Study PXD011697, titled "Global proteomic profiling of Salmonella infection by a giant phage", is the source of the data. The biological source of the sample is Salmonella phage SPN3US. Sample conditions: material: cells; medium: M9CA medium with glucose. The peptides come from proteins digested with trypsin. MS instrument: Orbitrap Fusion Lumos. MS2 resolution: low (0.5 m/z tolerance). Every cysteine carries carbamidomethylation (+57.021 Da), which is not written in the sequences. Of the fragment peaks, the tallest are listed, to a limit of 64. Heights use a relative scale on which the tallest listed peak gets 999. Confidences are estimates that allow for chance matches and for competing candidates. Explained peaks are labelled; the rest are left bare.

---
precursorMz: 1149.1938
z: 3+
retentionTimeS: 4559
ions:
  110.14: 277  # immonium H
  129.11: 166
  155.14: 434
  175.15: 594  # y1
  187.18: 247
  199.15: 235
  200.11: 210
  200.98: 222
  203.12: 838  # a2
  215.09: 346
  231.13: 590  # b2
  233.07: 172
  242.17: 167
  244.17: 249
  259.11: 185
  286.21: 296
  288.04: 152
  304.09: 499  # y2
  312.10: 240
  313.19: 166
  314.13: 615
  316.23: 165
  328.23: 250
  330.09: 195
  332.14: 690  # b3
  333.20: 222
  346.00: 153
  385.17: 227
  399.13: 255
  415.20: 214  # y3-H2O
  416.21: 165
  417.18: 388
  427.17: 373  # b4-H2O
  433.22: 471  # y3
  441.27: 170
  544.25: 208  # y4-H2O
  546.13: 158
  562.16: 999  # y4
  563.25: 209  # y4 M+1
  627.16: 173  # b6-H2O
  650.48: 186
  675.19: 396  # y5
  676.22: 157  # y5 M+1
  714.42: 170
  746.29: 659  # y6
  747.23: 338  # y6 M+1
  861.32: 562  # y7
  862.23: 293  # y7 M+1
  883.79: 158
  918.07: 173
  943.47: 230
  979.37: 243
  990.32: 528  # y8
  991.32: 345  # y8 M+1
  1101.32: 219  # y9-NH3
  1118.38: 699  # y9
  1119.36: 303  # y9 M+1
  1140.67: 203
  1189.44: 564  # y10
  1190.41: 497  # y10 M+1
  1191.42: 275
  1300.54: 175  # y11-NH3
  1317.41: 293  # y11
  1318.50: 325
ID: VMTLAESM[+15.9949]TEHPELTAEEIQAQEDAIEEER
Estimated probability: 90%
Could also be: none
Mods: oxidation on M8
Precursor mass error: +1.4 ppm
Cleavages seen: 13 of 29
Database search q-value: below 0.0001